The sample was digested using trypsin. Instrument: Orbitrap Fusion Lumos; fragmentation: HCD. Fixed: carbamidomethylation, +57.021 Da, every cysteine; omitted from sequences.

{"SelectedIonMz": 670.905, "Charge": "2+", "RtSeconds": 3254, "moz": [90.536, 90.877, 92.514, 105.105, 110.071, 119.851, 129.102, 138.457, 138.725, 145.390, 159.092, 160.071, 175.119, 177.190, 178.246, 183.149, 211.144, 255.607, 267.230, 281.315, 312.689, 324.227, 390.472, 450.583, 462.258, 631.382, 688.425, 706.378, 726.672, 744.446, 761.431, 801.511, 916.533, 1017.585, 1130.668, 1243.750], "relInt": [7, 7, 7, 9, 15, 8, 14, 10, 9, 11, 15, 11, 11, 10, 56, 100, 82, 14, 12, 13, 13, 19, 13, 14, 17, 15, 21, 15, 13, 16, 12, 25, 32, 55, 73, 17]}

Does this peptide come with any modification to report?
Nope.

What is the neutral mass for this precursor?
M = (m/z − 1.00728) × 2 = 1339.795 Da.

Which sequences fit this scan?
PLLTDILIESVK, probability 99%

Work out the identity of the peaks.
* 129.10 = y1-H2O
* 183.15 = a2
* 211.14 = b2
* 324.23 = b3
* 462.26 = y4
* 688.43 = y6
* 801.51 = y7
* 916.53 = y8
* 1017.59 = y9
* 1130.67 = y10
* 1243.75 = y11

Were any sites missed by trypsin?
It has none.

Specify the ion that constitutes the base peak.
The m/z 183.149 peak is a2, meaning the first 2 residues (PL), charge 1+, minus CO.

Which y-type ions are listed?
y4, y6, y7, y8, y9, y10 and y11.

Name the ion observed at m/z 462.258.
The identity of the m/z 462.258 peak is y4: the last 4 residues (ESVK), charge 1+.